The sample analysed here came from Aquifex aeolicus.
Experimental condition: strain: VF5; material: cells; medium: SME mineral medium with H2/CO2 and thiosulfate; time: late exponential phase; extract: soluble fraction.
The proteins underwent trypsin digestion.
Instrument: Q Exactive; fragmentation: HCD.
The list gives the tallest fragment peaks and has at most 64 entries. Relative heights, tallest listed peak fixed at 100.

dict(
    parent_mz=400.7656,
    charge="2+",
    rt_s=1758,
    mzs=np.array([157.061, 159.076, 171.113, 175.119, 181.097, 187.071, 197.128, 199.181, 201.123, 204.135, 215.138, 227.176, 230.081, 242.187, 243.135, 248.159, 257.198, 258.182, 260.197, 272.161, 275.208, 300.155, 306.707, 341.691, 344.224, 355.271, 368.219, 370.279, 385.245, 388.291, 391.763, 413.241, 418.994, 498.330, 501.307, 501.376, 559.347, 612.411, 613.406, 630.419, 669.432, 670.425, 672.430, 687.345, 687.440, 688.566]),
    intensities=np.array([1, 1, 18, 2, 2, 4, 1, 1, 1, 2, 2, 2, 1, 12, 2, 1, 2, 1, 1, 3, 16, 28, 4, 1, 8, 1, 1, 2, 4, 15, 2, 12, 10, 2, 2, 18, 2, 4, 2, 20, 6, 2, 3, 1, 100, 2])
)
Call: LGEILKK
Certainty: 0.99
Close rivals: none
Mass error: -0.1 ppm
Matched intensity: 88%
Order not fixed by the main ion series: none
Assignments: 275.208 is y2, 388.291 is y3, 501.376 is y4, 630.419 is y5, 687.440 is y6, 344.224 is y6++, 171.113 is b2, 300.155 is b3, 413.241 is b4, 257.198 is y2-H2O, 258.182 is y2-NH3, 370.279 is y3-H2O, 612.411 is y5-H2O, 306.707 is y5-H2O++, 669.432 is y6-H2O, 272.161 is a3, 385.245 is a4, 391.763 is parent-H2O++, 159.076 is int(GE-CO), 187.071 is int(GE), 199.181 is int(IL-CO), 215.138 is int(EI-CO), 227.176 is int(IL), 242.187 is int(LK), 243.135 is int(EI), 355.271 is int(ILK)